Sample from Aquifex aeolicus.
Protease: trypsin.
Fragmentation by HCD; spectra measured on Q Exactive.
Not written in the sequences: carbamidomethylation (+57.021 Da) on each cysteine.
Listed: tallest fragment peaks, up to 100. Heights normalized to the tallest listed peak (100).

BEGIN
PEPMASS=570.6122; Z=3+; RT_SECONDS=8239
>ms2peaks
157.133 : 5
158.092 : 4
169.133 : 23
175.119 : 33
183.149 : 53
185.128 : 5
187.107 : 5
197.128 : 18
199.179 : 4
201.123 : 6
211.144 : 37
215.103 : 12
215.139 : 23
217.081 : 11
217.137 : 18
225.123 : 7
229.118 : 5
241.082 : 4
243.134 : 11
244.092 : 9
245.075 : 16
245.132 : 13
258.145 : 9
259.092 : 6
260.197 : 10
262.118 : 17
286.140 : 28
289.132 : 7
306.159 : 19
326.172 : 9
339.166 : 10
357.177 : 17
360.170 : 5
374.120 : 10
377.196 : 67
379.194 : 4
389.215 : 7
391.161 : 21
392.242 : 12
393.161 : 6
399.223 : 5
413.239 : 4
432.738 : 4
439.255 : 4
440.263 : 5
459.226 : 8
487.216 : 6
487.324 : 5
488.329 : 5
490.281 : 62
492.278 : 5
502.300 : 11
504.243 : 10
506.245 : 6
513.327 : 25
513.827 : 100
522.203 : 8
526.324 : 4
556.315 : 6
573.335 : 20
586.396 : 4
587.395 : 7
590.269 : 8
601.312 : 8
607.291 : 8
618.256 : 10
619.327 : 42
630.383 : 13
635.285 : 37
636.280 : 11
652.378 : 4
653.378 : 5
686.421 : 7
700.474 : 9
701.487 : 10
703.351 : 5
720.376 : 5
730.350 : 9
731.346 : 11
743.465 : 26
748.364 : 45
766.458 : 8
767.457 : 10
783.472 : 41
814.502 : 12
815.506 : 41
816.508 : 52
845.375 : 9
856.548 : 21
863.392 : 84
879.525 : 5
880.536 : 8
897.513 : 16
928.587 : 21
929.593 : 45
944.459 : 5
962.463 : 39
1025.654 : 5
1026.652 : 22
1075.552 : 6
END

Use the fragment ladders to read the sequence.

The precursor appears at m/z 570.6122 with charge 3+; its neutral mass is 1708.815 Da.

y-ion ladder, read starting at the C-terminus, from H2O plus a proton (19.018):
y1 175.119: +156.101 = R
y2 306.159: +131.040 = M
y3 377.196: +71.037 = A
y4 490.281: +113.085 = L/I
y5 619.327: +129.046 = E
y7 863.392: +244.065 = a gap consistent with D + E
y9 1075.552: +212.160 = a gap consistent with L/I + V
The last y ion falls 634.27 short of MH+, which corresponds to unidentified residues

b ladder as read from the N-terminus, with a proton (1.007) as the base:
b2 245.132: +244.125 = a gap consistent with F + P, or L/I + M
b4 506.245: +261.113 = a gap consistent with F + N
b5 635.285: +129.040 = E
b6 748.364: +113.079 = L/I
b8 962.463: +214.099 = a gap consistent with D + V

Across the two ladders, b 748.364 to the complement of y 863.392: 99.07 = V
Across the two ladders, b 962.463 to the complement of y 863.392: 115.03 = D
Across the two ladders, b 962.463 to the complement of y 619.327: 129.04 = E

Together the steps give <gap 244.125><gap 261.113>ELVDEELAMR, with each open stretch written as its mass. L is written for L/I.

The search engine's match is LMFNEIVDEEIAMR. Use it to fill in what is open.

LM weighs 244.125, for the gap of 244.125.
FN weighs 261.111, for the gap of 261.113.
Peptide mass: 1708.816 Da (calculated).

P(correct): 99%
Assigned peaks: 175.119 [y1], 306.159 [y2], 377.196 [y3], 490.281 [y4], 619.327 [y5], 863.392 [y7], 1075.552 [y9], 245.132 [b2], 506.245 [b4], 635.285 [b5], 748.364 [b6], 962.463 [b8], 158.092 [y1-17], 289.132 [y2-17], 360.170 [y3-17], 601.312 [y5-18], 845.375 [y7-18], 618.256 [b5-17], 731.346 [b6-17], 944.459 [b8-18], 217.137 [a2], 607.291 [a5], 720.376 [a6], 339.166 [int. NEI-18], 357.177 [int. NEI], 374.120 [int. DEE], 391.161 [int. FNE], 393.161 [int. MFN], 504.243 [int. FNEI], 522.203 [int. MFNE]